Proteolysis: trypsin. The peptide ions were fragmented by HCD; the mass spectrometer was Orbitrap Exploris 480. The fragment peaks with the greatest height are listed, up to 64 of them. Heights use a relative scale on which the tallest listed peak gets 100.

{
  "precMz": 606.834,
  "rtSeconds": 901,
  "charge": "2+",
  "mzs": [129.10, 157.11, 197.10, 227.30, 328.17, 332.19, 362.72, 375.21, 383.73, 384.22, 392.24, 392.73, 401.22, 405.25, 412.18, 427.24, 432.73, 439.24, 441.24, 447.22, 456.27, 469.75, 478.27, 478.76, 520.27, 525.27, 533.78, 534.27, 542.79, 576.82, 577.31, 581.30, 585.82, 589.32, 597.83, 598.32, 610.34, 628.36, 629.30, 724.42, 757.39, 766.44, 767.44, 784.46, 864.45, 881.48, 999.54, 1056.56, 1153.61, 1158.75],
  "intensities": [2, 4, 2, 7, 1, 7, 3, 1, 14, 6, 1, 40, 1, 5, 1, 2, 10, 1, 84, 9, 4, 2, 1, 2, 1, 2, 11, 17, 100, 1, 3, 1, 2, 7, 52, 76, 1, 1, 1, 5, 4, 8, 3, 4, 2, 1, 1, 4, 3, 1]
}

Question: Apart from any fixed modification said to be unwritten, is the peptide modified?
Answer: Affirmative: deamidation on N9.

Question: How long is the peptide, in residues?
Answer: The peptide has 12 residues.

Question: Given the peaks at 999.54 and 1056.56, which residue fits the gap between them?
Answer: Observed 57.02, residue mass 57.02, matched to glycine (G).

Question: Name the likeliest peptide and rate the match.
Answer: RGGGKPGRN[Deamidated]GQK
Conf.: almost certain
Other possibilities: n/a

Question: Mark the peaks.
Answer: [(332.19, "y3"), (447.22, "y4"), (757.39, "y7"), (999.54, "y10"), (1056.56, "y11"), (328.17, "b4"), (456.27, "b5"), (610.34, "b7"), (766.44, "b8"), (383.73, "b8++"), (881.48, "b9"), (441.24, "b9++"), (469.75, "b10++"), (533.78, "b11++"), (129.10, "y1-H2O"), (520.27, "y11-NH3++"), (197.10, "b2-NH3"), (439.24, "b5-NH3"), (375.21, "b8-NH3++"), (864.45, "b9-NH3"), (432.73, "b9-NH3++"), (525.27, "b11-NH3++"), (597.83, "p-H2O++"), (598.32, "p-NH3++")]

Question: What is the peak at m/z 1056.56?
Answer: m/z 1056.56 is y11: the last 11 residues (GGGKPGRNGQK), charge 1+.